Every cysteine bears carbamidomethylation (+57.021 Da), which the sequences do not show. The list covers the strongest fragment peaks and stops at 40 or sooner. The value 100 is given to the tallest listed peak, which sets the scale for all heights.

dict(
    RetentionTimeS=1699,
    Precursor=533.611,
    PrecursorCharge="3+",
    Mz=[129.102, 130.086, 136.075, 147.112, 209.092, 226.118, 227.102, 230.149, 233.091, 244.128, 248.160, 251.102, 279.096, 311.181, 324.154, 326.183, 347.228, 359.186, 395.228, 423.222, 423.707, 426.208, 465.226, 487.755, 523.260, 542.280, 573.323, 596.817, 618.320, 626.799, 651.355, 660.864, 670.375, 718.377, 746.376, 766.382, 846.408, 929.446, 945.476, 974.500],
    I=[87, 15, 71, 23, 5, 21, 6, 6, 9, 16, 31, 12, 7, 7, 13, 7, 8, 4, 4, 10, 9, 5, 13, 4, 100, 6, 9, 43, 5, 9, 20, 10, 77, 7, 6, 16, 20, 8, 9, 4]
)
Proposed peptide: YDKPGRPDPPEVTK
P(correct): 0.99
Explained intensity: 81%
Source protein: Titin (TTN, Q8WZ42)
Position in protein: 19320-19333
Protein's organism: Homo sapiens
Precursor neutral mass: 1597.811 Da
Fragment matches:
129.102,y1-H2O+
130.086,y1-NH3+
136.075,immonium Y
147.112,y1+
209.092,int(PE-H2O)
227.102,int(PE)
230.149,y2-H2O+
244.128,int(DK)
248.160,y2+
251.102,a2+
279.096,b2+
311.181,int(PGR)
324.154,int(PPE)
347.228,y3+
359.186,b6++
423.222,int(PPEV)
426.208,int(GRPD)
465.226,b8++
523.260,int(PGRPD)
573.323,y5+
596.817,y11++
626.799,b11++
660.864,y12++
670.375,y6+
718.377,y13++
929.446,b8+

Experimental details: The sample analysed here came from Homo sapiens. The sample: clinical group: histologically normal; time: adult; material: heart; extract: SDS-PAGE gel protein fractionation; method: gel fractionation, LTQ Orbitrap Elite; fraction: 03. Proteins were subjected to digestion with trypsin. Fragmented by HCD.